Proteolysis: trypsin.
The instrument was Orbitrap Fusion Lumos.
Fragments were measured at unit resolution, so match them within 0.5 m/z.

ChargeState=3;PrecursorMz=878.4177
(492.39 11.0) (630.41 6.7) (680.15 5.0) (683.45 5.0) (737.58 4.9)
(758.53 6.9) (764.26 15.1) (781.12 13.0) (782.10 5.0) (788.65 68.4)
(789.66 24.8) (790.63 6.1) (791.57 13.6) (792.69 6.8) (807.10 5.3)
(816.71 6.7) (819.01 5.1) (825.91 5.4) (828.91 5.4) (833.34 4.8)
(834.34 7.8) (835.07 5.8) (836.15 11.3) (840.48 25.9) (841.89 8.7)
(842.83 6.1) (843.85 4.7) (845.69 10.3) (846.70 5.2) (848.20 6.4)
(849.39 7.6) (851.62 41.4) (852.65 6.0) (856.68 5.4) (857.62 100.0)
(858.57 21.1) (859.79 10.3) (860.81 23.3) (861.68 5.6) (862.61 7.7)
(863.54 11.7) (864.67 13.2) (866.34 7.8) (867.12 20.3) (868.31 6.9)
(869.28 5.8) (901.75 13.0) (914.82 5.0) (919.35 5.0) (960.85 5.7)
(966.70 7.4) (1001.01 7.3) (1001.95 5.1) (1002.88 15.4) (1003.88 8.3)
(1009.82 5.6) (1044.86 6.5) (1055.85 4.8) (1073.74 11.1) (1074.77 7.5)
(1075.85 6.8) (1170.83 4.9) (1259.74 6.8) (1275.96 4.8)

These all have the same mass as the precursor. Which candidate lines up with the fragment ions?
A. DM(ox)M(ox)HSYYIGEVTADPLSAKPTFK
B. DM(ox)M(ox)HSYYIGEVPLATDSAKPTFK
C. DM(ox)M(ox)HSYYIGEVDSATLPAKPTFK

Choice C (DM(ox)M(ox)HSYYIGEVDSATLPAKPTFK). A count of matched b and y ions gives 10 for A, 10 for B and 16 for C.

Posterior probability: 98%
Identified fragments:
ion	m/z
y4	492.39
b12 2+	737.58
b13 2+ or y15 2+	781.12
y7	788.65
y7 M+1	789.66
b14 2+	816.71
y22 3+	840.48
b15 2+	867.12
y8	901.75
y17 2+	919.35
y9	1002.88
y9 M+1	1003.88
y10	1073.74
y10 M+1	1074.77
b21 2+	1170.83
y12	1275.96